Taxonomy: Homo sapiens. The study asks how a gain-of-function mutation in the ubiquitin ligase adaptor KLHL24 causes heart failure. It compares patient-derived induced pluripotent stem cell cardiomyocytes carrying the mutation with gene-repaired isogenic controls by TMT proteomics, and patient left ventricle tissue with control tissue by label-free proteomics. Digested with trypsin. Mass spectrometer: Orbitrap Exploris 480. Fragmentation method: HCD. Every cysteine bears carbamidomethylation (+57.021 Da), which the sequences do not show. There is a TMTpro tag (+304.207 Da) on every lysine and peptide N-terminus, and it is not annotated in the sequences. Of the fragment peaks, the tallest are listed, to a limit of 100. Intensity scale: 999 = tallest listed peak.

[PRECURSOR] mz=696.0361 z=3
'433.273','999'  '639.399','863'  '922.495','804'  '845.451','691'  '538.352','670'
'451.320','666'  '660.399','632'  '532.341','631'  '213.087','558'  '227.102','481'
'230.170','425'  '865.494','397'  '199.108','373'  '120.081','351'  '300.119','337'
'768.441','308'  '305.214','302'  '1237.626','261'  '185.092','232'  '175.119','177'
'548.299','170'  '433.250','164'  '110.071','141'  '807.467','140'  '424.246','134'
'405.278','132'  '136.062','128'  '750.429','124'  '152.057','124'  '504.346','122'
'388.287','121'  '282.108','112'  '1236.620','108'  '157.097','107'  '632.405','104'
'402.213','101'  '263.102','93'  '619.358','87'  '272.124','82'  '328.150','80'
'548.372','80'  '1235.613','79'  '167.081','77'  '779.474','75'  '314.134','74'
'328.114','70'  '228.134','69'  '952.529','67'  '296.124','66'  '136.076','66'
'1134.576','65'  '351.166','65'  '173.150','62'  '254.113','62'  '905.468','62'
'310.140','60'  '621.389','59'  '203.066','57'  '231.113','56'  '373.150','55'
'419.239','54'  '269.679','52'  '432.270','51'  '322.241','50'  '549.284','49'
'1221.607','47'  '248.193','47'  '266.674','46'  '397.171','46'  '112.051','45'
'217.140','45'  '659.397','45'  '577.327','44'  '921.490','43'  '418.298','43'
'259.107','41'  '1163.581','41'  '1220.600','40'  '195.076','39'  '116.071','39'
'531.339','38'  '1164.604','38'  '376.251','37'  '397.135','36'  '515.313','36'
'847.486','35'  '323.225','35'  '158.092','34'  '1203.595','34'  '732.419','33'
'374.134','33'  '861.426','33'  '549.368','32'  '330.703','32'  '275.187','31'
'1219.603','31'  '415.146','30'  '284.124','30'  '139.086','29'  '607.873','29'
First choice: QVQFDPDSPETSK
Confidence in the match: 99%
Alternative assignments: none in contention
Mods: only the fixed ones
Calculated monoisotopic mass: 2085.0875 Da
Matched intensity: 72%
Bonds covered: 11 of 12
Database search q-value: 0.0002
Interpreted peaks:
  433.273 b1
  639.399 y3
  922.495 b5
  538.352 y2
  451.320 y1
  660.399 b3
  532.341 b2
  213.087 internal DP
  227.102 internal PE
  865.494 y5
  199.108 internal PE-CO
  120.081 F immonium
  300.119 internal PDS
  768.441 y4
  305.214 whole tag
  185.092 internal SP
  433.250 y5^2
  807.467 b4
  424.246 y5-H2O^2
  405.278 a1
  750.429 y4-H2O
  504.346 a2
  282.108 internal PDS-H2O
  157.097 internal SP-CO
  632.405 a3
  263.102 internal FD
  328.150 internal PET
  167.081 internal SP-H2O
  779.474 a4
  314.134 internal SPE
  328.114 internal DPD
  228.134 internal VQ
  952.529 y6
  296.124 internal SPE-H2O
  1134.576 b7
  905.468 b5-NH3
  310.140 internal PET-H2O
  621.389 y3-H2O
  203.066 internal DS
  269.679 y2^2
  1221.607 b8
  397.171 internal PDSP
  1164.604 y8
  515.313 b2-NH3
  847.486 y5-H2O
  1203.595 b8-H2O
  415.146 internal DPDS